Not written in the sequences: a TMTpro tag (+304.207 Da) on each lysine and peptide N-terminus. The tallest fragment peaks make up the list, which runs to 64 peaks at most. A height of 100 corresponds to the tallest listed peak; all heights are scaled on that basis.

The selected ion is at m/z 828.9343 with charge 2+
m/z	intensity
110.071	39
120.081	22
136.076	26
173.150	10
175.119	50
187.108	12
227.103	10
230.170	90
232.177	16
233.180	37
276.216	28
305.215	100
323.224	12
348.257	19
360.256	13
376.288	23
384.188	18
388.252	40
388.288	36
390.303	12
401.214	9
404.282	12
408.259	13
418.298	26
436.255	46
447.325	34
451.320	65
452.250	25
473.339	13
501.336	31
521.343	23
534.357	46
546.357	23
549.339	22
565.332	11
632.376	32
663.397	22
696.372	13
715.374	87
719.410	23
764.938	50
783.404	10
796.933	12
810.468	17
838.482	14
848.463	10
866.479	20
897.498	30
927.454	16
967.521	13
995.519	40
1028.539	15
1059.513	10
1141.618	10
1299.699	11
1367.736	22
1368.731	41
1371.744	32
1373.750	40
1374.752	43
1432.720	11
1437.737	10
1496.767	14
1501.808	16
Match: MIM(+15.99)SFEM(+15.99)K 80% / M(+15.99)IMSFEM(+15.99)K 10%
Too few site-determining ions to place the modification firmly.
Protein match: U2 snRNP-associated SURP motif-containing protein (U2SURP, O15042)
Position in protein: 342-349
Precursor neutral mass: 1655.854 Da
What each peak is for the leading candidate: 305.215: intact tag, 451.320: y(1), 436.255: b(1), 534.357: y(2)-CH4SO, 995.519: b(6)-CH4SO, 632.376: b(3)-CH4SO, 897.498: y(5)-CH4SO, 521.343: a(2), 719.410: b(4)-CH4SO, 663.397: y(3)-CH4SO, 120.081: F immonium, 549.339: b(2), 866.479: b(5)-CH4SO, 810.468: y(4)-CH4SO, 408.259: a(1), 696.372: b(3), 796.933: p-CH4SO++, 783.404: b(4), 1059.513: b(6)

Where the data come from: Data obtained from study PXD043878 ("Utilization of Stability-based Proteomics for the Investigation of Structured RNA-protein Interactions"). Organism(s): Homo sapiens. For digestion, trypsin was used. Instrument used: Orbitrap Exploris 480. Fragmentation used: HCD.